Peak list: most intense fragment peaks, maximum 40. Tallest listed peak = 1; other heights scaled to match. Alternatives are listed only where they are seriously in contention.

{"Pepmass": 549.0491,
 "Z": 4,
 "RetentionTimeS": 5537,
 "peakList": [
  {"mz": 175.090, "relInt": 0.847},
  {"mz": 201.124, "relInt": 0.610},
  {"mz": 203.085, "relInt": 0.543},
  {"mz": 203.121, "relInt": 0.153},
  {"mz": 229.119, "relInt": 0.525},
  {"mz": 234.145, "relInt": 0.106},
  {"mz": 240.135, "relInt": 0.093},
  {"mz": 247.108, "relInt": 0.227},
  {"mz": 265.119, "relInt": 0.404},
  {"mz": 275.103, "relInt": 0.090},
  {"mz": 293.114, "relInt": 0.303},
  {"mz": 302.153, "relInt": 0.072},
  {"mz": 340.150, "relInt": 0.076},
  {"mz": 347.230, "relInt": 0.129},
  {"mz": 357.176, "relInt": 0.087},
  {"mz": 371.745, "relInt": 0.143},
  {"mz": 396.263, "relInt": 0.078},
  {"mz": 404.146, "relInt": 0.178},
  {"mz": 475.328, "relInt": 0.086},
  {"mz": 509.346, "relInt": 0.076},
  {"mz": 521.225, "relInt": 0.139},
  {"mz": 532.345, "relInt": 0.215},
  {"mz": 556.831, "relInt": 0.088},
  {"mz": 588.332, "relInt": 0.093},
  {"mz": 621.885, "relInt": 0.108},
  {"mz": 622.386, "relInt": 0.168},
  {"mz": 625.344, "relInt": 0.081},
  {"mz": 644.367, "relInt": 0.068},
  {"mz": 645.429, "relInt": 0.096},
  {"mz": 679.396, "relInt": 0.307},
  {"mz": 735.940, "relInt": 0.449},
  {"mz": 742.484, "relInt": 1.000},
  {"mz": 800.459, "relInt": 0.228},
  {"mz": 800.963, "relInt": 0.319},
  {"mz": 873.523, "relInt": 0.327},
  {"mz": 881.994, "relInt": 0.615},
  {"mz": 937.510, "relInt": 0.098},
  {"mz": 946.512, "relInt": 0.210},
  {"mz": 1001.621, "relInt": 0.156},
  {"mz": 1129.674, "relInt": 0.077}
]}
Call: AMVEYEIDLQKMPLGKLSK (confidence 99%)
Mods: none; Elemental formula: C98H165N23O29S2; Calculated monoisotopic mass: 2192.1585 Da; Explained intensity: 89%; Backbone bonds with an ion: 16 of 18; From protein: Poly [ADP-ribose] polymerase 1 (PARP1, P09874); Position in protein: 685-703; Species: Homo sapiens; Neutral mass: 2192.167 Da; Order not shown by the fragments: A1-M2, S18-K19
Peak assignments: 234.145 is y2, 347.230 is y3, 475.328 is y4, 532.345 is y5, 645.429 is y6, 742.484 is y7, 371.745 is y7++, 873.523 is y8, 1001.621 is y9, 1129.674 is y10, 621.885 is y11++, 679.396 is y12++, 735.940 is y13++, 800.459 is y14++, 881.994 is y15++, 588.332 is y15+++, 946.512 is y16++, 203.085 is b2, 302.153 is b3, 556.831 is y10-NH3++, 937.510 is y16-H2O++, 175.090 is a2, 201.124 is int LS, 229.119 is int VE, 265.119 is int EY-CO, 275.103 is int EY-H2O, 293.114 is int EY, 357.176 is int DLQ, 396.263 is int PLGK, 509.346 is int PLGKL, 521.225 is int VEYE, 800.963 is y14++ M+1

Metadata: The sample derives from Homo sapiens. Recorded for this sample: treatment: SP1 motif DNA; method: label-free; reduction/alkylation: DTT and iodoacetamide. Proteolysis was carried out with trypsin. How were the ions fragmented? By HCD.